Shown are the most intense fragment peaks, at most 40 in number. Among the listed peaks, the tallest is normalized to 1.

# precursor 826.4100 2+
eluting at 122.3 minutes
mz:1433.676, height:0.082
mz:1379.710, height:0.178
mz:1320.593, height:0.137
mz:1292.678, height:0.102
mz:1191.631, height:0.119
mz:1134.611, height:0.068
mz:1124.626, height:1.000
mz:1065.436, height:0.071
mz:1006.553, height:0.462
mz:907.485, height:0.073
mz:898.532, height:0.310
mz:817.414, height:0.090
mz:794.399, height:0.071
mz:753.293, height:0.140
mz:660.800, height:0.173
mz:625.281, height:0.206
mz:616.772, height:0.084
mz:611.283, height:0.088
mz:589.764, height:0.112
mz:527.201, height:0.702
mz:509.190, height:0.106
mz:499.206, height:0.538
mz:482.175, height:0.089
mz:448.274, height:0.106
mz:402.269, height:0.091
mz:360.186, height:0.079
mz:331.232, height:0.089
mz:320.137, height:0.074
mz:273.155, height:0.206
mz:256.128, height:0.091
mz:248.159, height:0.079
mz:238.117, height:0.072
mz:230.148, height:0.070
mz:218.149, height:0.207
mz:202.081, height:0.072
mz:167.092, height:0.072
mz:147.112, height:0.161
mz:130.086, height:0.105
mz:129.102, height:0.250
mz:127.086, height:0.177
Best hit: SNMGHPEPASGLAALAK with an M+1 precursor
Confidence in the match: 90%
Chemical formula: C70H115N21O23S | Theoretical neutral mass: 1649.8195 Da | Backbone bonds with an ion: 9 of 16 | Precursor neutral mass: 1650.805 Da (M+1 peak)
Marked peaks:
mz:1433.676, height:0.082, id:b15
mz:1379.710, height:0.178, id:?
mz:1320.593, height:0.137, id:b14
mz:1292.678, height:0.102, id:?
mz:1191.631, height:0.119, id:?
mz:1134.611, height:0.068, id:?
mz:1124.626, height:1.000, id:y12
mz:1065.436, height:0.071, id:b11
mz:1006.553, height:0.462, id:?
mz:907.485, height:0.073, id:?
mz:898.532, height:0.310, id:y10
mz:817.414, height:0.090, id:?
mz:794.399, height:0.071, id:?
mz:753.293, height:0.140, id:b7
mz:660.800, height:0.173, id:b14++
mz:625.281, height:0.206, id:b13++
mz:616.772, height:0.084, id:b13-NH3++
mz:611.283, height:0.088, id:?
mz:589.764, height:0.112, id:b12++
mz:527.201, height:0.702, id:b5
mz:509.190, height:0.106, id:b5-H2O
mz:499.206, height:0.538, id:a5
mz:482.175, height:0.089, id:?
mz:448.274, height:0.106, id:?
mz:402.269, height:0.091, id:y4
mz:360.186, height:0.079, id:?
mz:331.232, height:0.089, id:y3
mz:320.137, height:0.074, id:?
mz:273.155, height:0.206, id:?
mz:256.128, height:0.091, id:internal-PAS
mz:248.159, height:0.079, id:?
mz:238.117, height:0.072, id:internal-PAS-H2O
mz:230.148, height:0.070, id:?
mz:218.149, height:0.207, id:y2
mz:202.081, height:0.072, id:b2
mz:167.092, height:0.072, id:?
mz:147.112, height:0.161, id:y1
mz:130.086, height:0.105, id:y1-NH3
mz:129.102, height:0.250, id:y1-H2O
mz:127.086, height:0.177, id:?

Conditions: Species sampled: Homo sapiens. Recorded for this sample: material: glioblastoma cell line cells. Precursor fragmentation: HCD.